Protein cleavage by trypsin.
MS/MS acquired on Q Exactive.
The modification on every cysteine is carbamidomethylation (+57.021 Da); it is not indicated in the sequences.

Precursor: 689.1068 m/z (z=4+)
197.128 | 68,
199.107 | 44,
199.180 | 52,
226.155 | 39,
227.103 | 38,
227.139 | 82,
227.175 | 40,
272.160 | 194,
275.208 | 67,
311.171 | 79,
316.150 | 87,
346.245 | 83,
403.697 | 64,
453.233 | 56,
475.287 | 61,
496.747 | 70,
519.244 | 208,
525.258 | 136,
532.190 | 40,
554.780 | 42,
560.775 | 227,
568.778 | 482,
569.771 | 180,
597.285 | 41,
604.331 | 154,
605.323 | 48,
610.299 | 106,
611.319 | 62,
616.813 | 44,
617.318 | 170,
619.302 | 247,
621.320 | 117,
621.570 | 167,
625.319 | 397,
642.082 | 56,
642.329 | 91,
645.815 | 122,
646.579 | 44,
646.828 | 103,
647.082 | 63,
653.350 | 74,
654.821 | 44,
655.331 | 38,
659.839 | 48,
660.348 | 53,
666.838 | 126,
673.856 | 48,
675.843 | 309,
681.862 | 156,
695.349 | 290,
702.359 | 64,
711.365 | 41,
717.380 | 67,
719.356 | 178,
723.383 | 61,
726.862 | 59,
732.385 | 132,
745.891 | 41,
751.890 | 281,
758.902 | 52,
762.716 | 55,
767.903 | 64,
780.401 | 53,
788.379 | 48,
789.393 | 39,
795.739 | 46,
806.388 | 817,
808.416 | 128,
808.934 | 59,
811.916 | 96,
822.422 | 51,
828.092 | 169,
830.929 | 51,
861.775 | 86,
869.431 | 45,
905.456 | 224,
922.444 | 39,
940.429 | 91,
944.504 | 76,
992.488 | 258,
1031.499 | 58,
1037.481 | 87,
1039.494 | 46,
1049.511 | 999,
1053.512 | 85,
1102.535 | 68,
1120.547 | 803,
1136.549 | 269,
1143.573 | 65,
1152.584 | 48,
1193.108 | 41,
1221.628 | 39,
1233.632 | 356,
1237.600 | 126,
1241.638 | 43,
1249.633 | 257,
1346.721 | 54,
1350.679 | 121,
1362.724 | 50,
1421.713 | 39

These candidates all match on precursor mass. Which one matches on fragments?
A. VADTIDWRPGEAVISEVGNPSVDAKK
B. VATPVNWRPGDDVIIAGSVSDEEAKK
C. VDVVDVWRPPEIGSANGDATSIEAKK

The answer is B, VATPVNWRPGDDVIIAGSVSDEEAKK. Matching the b and y ions to the spectrum gives 3 for A, 28 for B and 4 for C.

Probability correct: 0.99
What each peak is:
  197.128 internal PV
  199.107 internal TP
  199.180 internal II-CO
  227.175 internal II
  272.160 b3
  275.208 y2
  311.171 internal PVN
  346.245 y3
  403.697 y7^2
  453.233 y8^2
  475.287 y4
  496.747 y9^2
  525.258 y10^2
  560.775 y11^2
  597.285 internal PGDDVI
  604.331 y5
  617.318 y12^2
  621.320 y23^4
  621.570 y23^4+i
  645.815 b12-H2O^2
  646.579 y24^4
  646.828 y24^4+i
  647.082 y24^4+2i
  653.350 internal PVNWR
  654.821 b12^2
  673.856 y13^2
  695.349 b13-H2O^2
  719.356 y6
  751.890 b14-H2O^2
  762.716 y21^3
  788.379 y7-H2O
  795.739 y22^3
  806.388 y7
  828.092 y23^3
  861.775 y24^3
  905.456 y8
  992.488 y9
  1031.499 y10-H2O
  1049.511 y10
  1102.535 y11-H2O
  1120.547 y11
  1143.573 y21^2
  1193.108 y22^2
  1233.632 y12
  1241.638 y23^2
  1346.721 y13